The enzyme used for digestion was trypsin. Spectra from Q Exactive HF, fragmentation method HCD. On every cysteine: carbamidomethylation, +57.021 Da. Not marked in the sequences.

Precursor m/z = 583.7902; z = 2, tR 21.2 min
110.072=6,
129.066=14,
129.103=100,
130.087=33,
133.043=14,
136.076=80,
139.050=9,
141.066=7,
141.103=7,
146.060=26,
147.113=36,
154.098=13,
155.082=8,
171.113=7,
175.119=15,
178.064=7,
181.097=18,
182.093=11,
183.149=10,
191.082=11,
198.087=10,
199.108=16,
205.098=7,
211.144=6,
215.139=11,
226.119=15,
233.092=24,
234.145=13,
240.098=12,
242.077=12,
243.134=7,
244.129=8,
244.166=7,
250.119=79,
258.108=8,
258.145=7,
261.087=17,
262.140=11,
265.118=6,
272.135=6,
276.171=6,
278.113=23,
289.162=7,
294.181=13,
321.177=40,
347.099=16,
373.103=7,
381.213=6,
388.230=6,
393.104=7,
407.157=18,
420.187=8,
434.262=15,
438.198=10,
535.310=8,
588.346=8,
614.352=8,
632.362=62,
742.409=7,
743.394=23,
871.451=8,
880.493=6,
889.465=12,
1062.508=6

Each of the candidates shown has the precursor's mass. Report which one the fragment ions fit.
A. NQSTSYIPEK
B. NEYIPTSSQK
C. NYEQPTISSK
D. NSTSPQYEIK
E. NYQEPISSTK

Candidate C: NYEQPTISSK. Count the b and y ions that match: 1 for A, 2 for B, 9 for C, 1 for D and 6 for E.

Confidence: 99%
Matched peaks:
ion	m/z
y1-H2O	129.103
immonium Y	136.076
a2	250.119
y6	632.362
y3	321.177
y1	147.113
y1-NH3	130.087
b2	278.113
y7-NH3	743.394
int PT-H2O	181.097
b3	407.157
b2-NH3	261.087
int PT	199.108
y4	434.262
int QP	226.119
y2	234.145
y8	889.465
int EQ-H2O	240.098
int TI	215.139
int EQ	258.108
y5	535.310
y6-H2O	614.352
y8-H2O	871.451
y7-H2O	742.409
int PT-CO	171.113